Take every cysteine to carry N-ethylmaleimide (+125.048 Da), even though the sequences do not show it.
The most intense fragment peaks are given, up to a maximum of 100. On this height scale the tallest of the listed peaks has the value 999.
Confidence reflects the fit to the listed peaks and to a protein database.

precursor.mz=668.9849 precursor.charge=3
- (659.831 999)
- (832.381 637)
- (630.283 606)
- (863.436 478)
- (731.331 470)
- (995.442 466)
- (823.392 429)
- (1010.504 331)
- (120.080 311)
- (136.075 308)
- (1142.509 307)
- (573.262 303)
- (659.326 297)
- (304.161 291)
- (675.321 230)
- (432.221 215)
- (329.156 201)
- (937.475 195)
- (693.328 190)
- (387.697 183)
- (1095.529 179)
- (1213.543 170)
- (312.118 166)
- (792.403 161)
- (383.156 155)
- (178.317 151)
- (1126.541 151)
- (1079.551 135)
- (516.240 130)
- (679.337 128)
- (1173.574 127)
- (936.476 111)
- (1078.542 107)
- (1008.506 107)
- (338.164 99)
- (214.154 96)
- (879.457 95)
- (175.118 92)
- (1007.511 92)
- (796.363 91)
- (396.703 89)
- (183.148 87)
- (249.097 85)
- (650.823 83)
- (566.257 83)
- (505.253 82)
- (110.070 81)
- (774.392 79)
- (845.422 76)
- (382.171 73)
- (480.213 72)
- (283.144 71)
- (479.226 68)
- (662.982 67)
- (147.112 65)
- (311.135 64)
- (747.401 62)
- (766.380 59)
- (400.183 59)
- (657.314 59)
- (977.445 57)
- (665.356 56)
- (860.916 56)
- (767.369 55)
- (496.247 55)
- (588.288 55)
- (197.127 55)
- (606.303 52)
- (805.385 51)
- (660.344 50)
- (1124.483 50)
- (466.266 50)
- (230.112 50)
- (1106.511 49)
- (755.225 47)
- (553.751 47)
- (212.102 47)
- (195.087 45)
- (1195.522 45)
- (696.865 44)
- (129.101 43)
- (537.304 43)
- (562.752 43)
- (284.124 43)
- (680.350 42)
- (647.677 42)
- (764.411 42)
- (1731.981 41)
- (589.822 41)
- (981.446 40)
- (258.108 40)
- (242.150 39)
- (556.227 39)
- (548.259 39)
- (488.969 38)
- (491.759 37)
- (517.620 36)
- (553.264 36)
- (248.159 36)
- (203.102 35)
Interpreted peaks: 175.118 (y1+), 304.161 (y2+), 516.240 (y4+), 573.262 (y5+), 630.283 (y6+), 731.331 (y7+), 832.381 (y8+), 995.442 (y9+), 1142.509 (y10+), 1213.543 (y11+), 195.087 (b2+), 505.253 (b6+), 606.303 (b7+), 693.328 (b8+), 792.403 (b9+), 396.703 (b9++), 863.436 (b10+), 432.221 (b10++), 1010.504 (b11+), 1173.574 (b12+), 562.752 (y10-H2O++), 588.288 (b7-H2O+), 675.321 (b8-H2O+), 338.164 (b8-H2O++), 774.392 (b9-H2O+), 387.697 (b9-H2O++), 845.422 (b10-H2O+), 662.982 (prec-H2O+++), 197.127 (PV internal), 203.102 (TT internal), 212.102 (GGP internal), 110.070 (imm H), 120.080 (imm F), 136.075 (imm Y)
First choice: GHGGPVTSVAFYTTGGPDER, very high
Mods: none
Monoisotopic mass: 2003.9337 Da
Backbone bonds with an ion: 14 of 19
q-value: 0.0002
Order not shown by the fragments: G1-H2, G3-V6, P17-D18

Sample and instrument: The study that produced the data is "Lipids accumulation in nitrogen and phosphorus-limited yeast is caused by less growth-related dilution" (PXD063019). The study covers Yarrowia lipolytica and Rhodotorula toruloides. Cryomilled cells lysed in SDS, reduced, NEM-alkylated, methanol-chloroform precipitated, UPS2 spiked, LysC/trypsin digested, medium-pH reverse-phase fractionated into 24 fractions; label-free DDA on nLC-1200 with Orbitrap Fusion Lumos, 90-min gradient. Recorded for this sample: strain: IFO0880; material: cells; method: label-free data-dependent acquisition, Orbitrap Fusion Lumos. Proteolysis: trypsin. Precursor fragmentation: HCD.